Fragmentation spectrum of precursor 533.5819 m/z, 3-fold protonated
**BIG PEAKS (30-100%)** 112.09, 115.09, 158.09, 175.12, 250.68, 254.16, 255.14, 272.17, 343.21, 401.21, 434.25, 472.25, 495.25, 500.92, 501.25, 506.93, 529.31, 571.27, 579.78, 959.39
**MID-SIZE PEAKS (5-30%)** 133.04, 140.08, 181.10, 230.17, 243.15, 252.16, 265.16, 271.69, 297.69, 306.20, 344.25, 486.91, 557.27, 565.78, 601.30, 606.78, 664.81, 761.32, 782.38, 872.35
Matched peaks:
m/z 175.12: y1 +R
m/z 272.17: y2 +P
m/z 343.21: y3 +A
m/z 472.25: y4 +E
m/z 601.30: y5 +E
m/z 761.32: y6 +C[+57.0215]
m/z 271.69: b2++ +[+229.1629]-RR
m/z 158.09: y1-NH3
m/z 254.16: y2-H2O
m/z 255.14: y2-NH3
m/z 872.35: y7-H2O
m/z 959.39: y8-H3PO4
m/z 306.20: b3-H3PO4++
m/z 579.78: b7-H3PO4++
m/z 500.92: precursor-H3PO4+++
m/z 112.09: immonium R-NH3
m/z 133.04: immonium C(cam)
m/z 230.17: whole tag
m/z 501.25: precursor-H3PO4+++ M+1
Putative peptide: [+229.1629]-RRS[+79.9663]EC[+57.0215]EEAPR (99%)
Modified residues: a TMT 6/10/11-plex tag on the N-terminus, phosphorylation on S3 and carbamidomethylation on C5; Monoisotopic mass: 1597.7235 Da; Backbone bonds with an ion: 7 of 9; Source protein: Lysine-specific demethylase 2B (KDM2B, Q8NHM5); Location: 766-775; Precursor neutral mass: 1597.724 Da; Residues whose order the peaks leave open: R1-R2, S3-E4

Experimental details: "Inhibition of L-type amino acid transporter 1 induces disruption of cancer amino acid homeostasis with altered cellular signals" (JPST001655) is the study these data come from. The sample originates from Homo sapiens. Experimental condition: material: biliary tract cancer cells; strain: KKU-100; time: 15 min; extract: Fe(III)-IMAC phosphopeptide enrichment. The proteins underwent trypsin digestion. Data were collected on Q Exactive.